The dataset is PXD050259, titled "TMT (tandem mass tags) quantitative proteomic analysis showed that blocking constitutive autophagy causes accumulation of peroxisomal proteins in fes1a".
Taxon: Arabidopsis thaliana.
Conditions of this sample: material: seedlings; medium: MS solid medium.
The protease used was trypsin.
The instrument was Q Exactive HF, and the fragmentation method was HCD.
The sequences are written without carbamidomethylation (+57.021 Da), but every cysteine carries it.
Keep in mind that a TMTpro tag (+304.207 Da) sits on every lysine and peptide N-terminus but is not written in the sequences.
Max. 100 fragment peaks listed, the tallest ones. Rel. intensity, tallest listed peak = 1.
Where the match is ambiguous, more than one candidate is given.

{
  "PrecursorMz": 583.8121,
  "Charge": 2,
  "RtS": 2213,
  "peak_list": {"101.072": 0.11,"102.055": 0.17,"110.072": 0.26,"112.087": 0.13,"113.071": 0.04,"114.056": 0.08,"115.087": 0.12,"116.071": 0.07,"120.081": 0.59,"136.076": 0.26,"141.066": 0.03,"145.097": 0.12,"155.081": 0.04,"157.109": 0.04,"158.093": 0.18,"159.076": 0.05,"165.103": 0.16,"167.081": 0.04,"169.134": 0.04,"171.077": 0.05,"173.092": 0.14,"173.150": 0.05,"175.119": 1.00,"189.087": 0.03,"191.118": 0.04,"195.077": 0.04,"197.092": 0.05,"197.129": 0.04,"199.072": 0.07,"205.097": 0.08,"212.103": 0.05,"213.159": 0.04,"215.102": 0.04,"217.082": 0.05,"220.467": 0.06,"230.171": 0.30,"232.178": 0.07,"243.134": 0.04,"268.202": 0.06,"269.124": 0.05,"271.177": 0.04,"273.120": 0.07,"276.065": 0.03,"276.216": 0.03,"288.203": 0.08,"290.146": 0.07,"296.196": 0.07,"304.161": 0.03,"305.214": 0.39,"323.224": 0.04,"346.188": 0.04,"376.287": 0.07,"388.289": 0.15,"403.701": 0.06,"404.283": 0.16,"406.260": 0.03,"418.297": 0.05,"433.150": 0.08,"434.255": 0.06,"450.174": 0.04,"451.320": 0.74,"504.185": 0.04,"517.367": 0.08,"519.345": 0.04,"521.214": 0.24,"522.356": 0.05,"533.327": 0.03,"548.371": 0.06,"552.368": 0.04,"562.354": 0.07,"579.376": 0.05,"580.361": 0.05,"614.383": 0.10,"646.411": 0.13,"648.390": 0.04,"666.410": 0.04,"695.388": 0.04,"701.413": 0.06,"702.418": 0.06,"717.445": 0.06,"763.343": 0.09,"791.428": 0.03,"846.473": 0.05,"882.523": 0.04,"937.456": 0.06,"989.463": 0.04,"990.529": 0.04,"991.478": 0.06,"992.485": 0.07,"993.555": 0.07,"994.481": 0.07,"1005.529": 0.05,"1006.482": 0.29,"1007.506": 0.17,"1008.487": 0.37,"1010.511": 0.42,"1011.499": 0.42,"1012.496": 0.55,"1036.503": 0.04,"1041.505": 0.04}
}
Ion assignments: 175.119 [y1 +R] | 290.146 [y2 +D] | 450.174 [y3 +C] | 521.214 [y4 +A] | 763.343 [y6 +LE] | 404.283 [b1 +V] | 517.367 [b2 +L] | 646.411 [b3 +E] | 717.445 [b4 +A] | 157.109 [y1-H2O] | 158.093 [y1-NH3] | 273.120 [y2-NH3] | 433.150 [y3-NH3] | 504.185 [y4-NH3] | 376.287 [a1] | 102.055 [E immonium] | 112.087 [R-NH3 immonium] | 305.214 [intact tag]
Peptide: VLEACDR
P(correct): 99%
Other candidates: n/a
Mods: only the fixed ones; Molecular formula: C42[13C]7H84N12[15N]2O16S; Monoisotopic mass: 1165.6086 Da; Bonds covered: 6 of 6; Measured neutral mass: 1165.610 Da